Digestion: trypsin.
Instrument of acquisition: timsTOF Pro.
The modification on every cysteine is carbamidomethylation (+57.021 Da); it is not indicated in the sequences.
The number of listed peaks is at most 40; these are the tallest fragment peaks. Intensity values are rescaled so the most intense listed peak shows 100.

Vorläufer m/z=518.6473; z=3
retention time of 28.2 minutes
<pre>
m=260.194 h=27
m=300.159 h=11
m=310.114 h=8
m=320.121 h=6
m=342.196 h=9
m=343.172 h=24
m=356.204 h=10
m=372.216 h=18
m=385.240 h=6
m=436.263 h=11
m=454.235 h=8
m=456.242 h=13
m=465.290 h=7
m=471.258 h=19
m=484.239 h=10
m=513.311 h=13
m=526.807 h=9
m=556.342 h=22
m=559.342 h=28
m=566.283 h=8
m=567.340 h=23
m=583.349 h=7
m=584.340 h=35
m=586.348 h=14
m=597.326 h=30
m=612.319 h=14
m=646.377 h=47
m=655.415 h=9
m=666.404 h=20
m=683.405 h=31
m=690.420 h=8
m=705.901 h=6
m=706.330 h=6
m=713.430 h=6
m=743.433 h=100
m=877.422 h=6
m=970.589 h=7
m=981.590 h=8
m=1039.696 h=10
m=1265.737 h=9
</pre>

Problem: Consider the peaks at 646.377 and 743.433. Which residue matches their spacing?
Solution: The residue mass of proline (P) is 97.053, which matches the gap of 97.056.

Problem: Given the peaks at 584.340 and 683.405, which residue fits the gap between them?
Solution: A gap of 99.065 fits valine (V), residue mass 99.068.

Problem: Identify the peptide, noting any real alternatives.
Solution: KNVELVKPSGLELK
Estimated confidence: 99%
Alternative assignments: -

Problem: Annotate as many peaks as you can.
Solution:
- y2, 260.194
- y7^2, 372.216
- y8^2, 436.263
- b4-NH3, 454.235
- internal-NVEL, 456.242
- b4, 471.258
- internal-PSGLE, 484.239
- b10^2, 526.807
- a5, 556.342
- y5, 559.342
- b11^2, 583.349
- b5, 584.340
- internal-PSGLEL, 597.326
- y6, 646.377
- a6, 655.415
- b6, 683.405
- y13^2, 713.430
- y7, 743.433
- y9, 970.589

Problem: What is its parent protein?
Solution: Small ribosomal subunit protein uS5 (rpsE, A0A1J7BX65), residues 5 to 18.